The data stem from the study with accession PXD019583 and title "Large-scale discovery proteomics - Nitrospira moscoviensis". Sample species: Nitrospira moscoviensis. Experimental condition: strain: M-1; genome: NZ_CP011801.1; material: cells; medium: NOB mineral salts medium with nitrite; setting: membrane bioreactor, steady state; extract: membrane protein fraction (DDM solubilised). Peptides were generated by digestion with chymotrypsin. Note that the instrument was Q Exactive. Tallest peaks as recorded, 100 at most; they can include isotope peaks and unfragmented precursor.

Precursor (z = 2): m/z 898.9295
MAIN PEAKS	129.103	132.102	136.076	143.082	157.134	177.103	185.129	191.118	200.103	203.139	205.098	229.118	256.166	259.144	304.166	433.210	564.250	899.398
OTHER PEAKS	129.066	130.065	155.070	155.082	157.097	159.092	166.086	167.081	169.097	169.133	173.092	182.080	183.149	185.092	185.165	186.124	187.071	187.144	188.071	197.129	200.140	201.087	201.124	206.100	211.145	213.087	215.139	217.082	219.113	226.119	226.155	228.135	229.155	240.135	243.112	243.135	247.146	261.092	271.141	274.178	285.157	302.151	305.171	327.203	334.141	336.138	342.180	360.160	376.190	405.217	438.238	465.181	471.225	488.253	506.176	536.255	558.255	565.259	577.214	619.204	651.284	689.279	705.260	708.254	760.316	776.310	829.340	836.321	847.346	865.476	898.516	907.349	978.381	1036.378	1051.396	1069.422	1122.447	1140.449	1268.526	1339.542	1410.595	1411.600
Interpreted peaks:
y1 +L: 132.10
y2 +A: 203.14
y3 +A: 274.18
b2 +GF: 205.10
b3 +V: 304.17
b4 +E: 433.21
b5 +M: 564.25
b6 +S: 651.28
b10: 1069.42
b11 +A: 1140.45
b12 +Q: 1268.53
b13 +A: 1339.54
b14 +A: 1410.60
y2-H2O: 185.13
y3-H2O: 256.17
b10-H2O: 1051.40
b11-H2O: 1122.45
a2: 177.10
a4: 405.22
a5: 536.26
int(AQA): 271.14
int(AAIA): 327.20
int(AQAA): 342.18
int(VEM): 360.16
int(FVE): 376.19
b2 iso1: 206.10
b3 iso1: 305.17
b5 iso1: 565.26
b14 iso1: 1411.60
Plausible peptides:
1. GFVEMSSDSEAQAAIAAL - 90%
Modified residues: none | Mass error: +8.1 ppm | Explained intensity: 40% | Organism: Nitrospira moscoviensis | Residues whose order the peaks leave open: G1-F2, S7-E10